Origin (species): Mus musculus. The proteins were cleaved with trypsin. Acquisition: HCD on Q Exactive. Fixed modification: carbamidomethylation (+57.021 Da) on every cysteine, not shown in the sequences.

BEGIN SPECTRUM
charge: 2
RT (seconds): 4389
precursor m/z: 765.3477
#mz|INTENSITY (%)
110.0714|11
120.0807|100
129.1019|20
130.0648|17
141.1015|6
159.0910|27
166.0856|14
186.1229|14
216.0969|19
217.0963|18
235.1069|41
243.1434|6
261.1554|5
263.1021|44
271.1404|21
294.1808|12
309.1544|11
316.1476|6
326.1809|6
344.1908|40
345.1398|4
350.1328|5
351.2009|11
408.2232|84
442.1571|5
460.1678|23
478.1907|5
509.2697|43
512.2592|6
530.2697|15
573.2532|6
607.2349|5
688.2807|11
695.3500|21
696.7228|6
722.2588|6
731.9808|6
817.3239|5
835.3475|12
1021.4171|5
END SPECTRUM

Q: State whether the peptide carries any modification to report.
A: Yes. Mods: a diglycine remnant of ubiquitin on K10.

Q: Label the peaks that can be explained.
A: y1 = 166.0856 | y2 = 408.2232 | y3 = 509.2697 | y4 = 695.3500 | b2 = 263.1021 | b3 = 350.1328 | b4 = 478.1907 | b5 = 607.2349 | b6 = 722.2588 | b7 = 835.3475 | b8 = 1021.4171 | b7-H2O = 817.3239 | a2 = 235.1069 | int. SQ = 216.0969 | int. TK[GG]-H2O = 326.1809 | int. TK[GG] = 344.1908 | int. SQE = 345.1398 | int. DSQE = 460.1678 | int. WTK[GG]-H2O = 512.2592 | int. WTK[GG] = 530.2697 | Imm-F = 120.0807 | Imm-W = 159.0910

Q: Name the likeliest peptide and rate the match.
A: FDSQEDLWTK[GG]F (0.99)

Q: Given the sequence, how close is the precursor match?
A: Error -1.7 ppm vs. calculated m/z 765.3490.